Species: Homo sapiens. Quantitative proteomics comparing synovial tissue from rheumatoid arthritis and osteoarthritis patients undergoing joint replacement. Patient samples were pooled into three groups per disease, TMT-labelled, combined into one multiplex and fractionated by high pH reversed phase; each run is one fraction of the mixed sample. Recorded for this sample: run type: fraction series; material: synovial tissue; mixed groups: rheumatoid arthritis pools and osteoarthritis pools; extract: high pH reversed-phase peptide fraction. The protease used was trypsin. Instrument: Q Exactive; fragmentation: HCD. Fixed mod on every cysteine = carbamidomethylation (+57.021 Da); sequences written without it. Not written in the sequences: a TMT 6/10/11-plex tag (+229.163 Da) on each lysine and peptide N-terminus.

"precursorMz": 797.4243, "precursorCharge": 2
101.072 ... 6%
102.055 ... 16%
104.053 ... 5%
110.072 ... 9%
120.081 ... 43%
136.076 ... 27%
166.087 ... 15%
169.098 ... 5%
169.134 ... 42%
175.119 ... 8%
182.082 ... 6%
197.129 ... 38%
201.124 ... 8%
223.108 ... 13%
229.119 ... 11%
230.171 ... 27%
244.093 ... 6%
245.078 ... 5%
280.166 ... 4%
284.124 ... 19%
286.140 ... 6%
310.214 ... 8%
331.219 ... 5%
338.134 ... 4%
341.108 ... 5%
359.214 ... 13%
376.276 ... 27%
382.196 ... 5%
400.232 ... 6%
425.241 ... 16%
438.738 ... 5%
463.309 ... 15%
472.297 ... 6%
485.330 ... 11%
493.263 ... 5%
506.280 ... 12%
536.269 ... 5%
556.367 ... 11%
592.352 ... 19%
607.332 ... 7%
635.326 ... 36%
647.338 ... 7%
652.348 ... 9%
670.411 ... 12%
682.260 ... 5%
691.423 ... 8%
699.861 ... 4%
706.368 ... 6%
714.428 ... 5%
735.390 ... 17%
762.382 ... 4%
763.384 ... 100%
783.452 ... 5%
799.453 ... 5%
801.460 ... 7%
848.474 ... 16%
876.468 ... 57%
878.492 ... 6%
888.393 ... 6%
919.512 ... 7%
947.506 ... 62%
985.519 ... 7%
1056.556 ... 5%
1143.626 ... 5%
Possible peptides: {"EFEQLAPVLDGF": "near certain"}
Formula: C72[13C]4H113N14[15N]O22
Calculated monoisotopic mass: 1592.8289 Da
Matched intensity: 66%
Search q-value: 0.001
Neutral mass: 1592.834 Da
Fragment assignments: 101.072: imm Q; 102.055: imm E; 120.081: imm F; 166.087: y1+; 169.098: int. AP; 169.134: int. PV-CO; 197.129: int. PV; 201.124: int. LD-CO; 223.108: y2+; 229.119: int. LD; 230.171: whole tag; 286.140: int. LDG; 310.214: int. PVL; 331.219: a1+; 338.134: y3+; 359.214: b1+; 425.241: int. PVLD; 506.280: b2+; 607.332: a3+; 635.326: b3+; 647.338: y6+; 735.390: a4+; 763.384: b4+; 848.474: a5+; 876.468: b5+; 919.512: a6+; 947.506: b6+; 1143.626: b8+